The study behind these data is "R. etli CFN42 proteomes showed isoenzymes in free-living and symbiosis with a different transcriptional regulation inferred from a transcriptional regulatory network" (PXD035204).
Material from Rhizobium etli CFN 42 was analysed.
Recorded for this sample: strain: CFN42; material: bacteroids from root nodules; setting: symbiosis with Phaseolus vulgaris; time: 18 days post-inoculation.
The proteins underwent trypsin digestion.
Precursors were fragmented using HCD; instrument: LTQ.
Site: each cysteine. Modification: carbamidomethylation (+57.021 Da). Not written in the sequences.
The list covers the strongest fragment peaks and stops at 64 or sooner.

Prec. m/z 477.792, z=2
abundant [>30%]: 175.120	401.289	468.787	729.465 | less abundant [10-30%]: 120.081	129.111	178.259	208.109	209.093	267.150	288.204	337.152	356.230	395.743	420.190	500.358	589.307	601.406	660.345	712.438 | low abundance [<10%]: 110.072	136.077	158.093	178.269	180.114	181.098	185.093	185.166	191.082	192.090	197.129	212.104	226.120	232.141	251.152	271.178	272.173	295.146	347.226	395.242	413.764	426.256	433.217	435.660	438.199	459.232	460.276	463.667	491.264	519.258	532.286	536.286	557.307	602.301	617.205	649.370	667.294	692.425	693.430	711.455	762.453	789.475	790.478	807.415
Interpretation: QPQTVIIR
Posterior probability: 99%
Modified residues: none | Chemical formula: C42H75N13O12 | Theoretical neutral mass: 953.5658 Da | Share of listed intensity explained: 59% | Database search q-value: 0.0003 | Source protein: Uncharacterized protein (RHE_PD00077, Q8KL06) | Organism: Rhizobium etli
Fragment assignments: 175.120 is y1+, 288.204 is y2+, 401.289 is y3+, 500.358 is y4+, 601.406 is y5+, 729.465 is y6+, 413.764 is y7++, 226.120 is b2+, 158.093 is y1-NH3+, 271.178 is y2-NH3+, 711.455 is y6-H2O+, 712.438 is y6-NH3+, 356.230 is y6-H2O++, 208.109 is b2-H2O+, 209.093 is b2-NH3+, 337.152 is b3-NH3+, 438.199 is b4-NH3+, 536.286 is b5-H2O+, 649.370 is b6-H2O+, 762.453 is b7-H2O+, 468.787 is precursor-H2O++